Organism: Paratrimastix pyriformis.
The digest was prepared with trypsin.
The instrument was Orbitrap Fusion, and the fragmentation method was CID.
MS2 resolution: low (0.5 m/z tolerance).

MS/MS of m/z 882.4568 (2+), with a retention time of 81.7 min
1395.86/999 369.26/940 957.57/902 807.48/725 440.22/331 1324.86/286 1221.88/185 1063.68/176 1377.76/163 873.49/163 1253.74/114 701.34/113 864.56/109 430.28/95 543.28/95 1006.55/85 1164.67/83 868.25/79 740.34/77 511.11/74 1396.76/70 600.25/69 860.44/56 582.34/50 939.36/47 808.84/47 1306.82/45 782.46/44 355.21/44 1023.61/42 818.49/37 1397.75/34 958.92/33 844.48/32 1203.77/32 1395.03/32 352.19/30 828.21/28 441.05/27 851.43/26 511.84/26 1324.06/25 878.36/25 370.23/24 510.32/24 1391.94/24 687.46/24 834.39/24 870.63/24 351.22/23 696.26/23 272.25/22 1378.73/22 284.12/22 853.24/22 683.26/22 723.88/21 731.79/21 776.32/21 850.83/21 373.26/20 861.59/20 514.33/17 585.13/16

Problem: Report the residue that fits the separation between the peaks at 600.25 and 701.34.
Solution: Observed 101.09, residue mass 101.05, matched to threonine (T).

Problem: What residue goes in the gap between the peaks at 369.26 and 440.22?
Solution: A residue mass of 71.04, that of alanine (A), matches the observed gap of 70.96.

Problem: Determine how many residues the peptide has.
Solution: Peptide length = 19 residues.

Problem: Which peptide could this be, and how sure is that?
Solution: (+42.01)-SATAGLGTGQAPQAAAPPR
Assignment confidence: high

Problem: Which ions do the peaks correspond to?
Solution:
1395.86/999 [b16] 369.26/940 [y3] 957.57/902 [b11] 807.48/725 [y8] 440.22/331 [y4] 1324.86/286 [b15] 1221.88/185 [y13] 1063.68/176 [y11] 1377.76/163 [b16-18] 873.49/163 [precursor-18^2] 1253.74/114 [b14] 701.34/113 [b8] 864.56/109 [?] 430.28/95 [b5] 543.28/95 [b6] 1006.55/85 [y10] 1164.67/83 [y12] 868.25/79 [?] 740.34/77 [b9-18] 511.11/74 [?] 1396.76/70 [b16 13C] 600.25/69 [b7] 860.44/56 [?] 582.34/50 [?] 939.36/47 [b11-18] 808.84/47 [?] 1306.82/45 [?] 782.46/44 [y17^2] 355.21/44 [b4-18] 1023.61/42 [?] 818.49/37 [?] 1397.75/34 [?] 958.92/33 [?] 844.48/32 [?] 1203.77/32 [y13-18] 1395.03/32 [?] 352.19/30 [y3-17] 828.21/28 [?] 441.05/27 [y4 13C] 851.43/26 [?] 511.84/26 [?] 1324.06/25 [?] 878.36/25 [?] 370.23/24 [y3 13C] 510.32/24 [?] 1391.94/24 [y15] 687.46/24 [?] 834.39/24 [?] 870.63/24 [?] 351.22/23 [y3-18] 696.26/23 [?] 272.25/22 [y2] 1378.73/22 [?] 284.12/22 [b3-18] 853.24/22 [?] 683.26/22 [b8-18] 723.88/21 [?] 731.79/21 [?] 776.32/21 [?] 850.83/21 [?] 373.26/20 [b4] 861.59/20 [?] 514.33/17 [?] 585.13/16 [?]

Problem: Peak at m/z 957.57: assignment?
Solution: That's b11 at m/z 957.57, in other words the first 11 residues (SATAGLGTGQA), charge 1+.

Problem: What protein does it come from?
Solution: DNA-directed RNA polymerase subunit beta (PAPYR_2188, A0ABQ8USS4), residues 2 to 20.

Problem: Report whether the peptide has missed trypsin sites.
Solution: No missed sites.

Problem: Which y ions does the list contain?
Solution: y2, y3, y4, y8, y10, y11, y12, y13, y15 and y17.